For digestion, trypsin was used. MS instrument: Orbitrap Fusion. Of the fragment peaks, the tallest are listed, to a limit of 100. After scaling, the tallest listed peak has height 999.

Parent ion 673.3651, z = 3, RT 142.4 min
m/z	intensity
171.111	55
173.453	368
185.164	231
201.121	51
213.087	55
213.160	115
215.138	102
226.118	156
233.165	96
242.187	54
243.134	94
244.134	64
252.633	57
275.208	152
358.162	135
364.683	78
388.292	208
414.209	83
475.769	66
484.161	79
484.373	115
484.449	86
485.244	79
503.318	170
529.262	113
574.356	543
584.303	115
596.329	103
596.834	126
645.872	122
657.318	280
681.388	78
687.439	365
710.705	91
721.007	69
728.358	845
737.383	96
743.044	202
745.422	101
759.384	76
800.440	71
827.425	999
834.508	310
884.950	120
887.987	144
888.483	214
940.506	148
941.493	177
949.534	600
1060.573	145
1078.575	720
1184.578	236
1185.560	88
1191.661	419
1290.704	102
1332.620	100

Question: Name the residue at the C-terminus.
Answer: K, lysine.

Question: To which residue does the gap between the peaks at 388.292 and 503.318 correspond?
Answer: The gap comes to 115.026. The residue that fits is aspartate (D), residue mass 115.027.

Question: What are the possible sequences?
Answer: {"DKGDLGAAVLEDFIADIKK": "firm"}

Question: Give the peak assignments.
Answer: 171.111 = int. LG | 185.164 = int. VL-CO | 213.160 = int. VL | 215.138 = int. LE-CO | 226.118 = b2-H2O | 242.187 = int. IK | 243.134 = int. LE | 275.208 = y2 | 358.162 = int. LED | 364.683 = b8^2 | 388.292 = y3 | 503.318 = y4 | 529.262 = b5 | 574.356 = y5 | 596.329 = y10^2 | 596.834 = y10^2 iso1 | 645.872 = y11^2 | 657.318 = b7 | 681.388 = y12^2 | 687.439 = y6 | 728.358 = b8 | 745.422 = y14^2 | 827.425 = b9 | 834.508 = y7 | 887.987 = y17^2 | 888.483 = y17^2 iso1 | 940.506 = b10 | 949.534 = y8 | 1060.573 = y9-H2O | 1078.575 = y9 | 1184.578 = b12 | 1191.661 = y10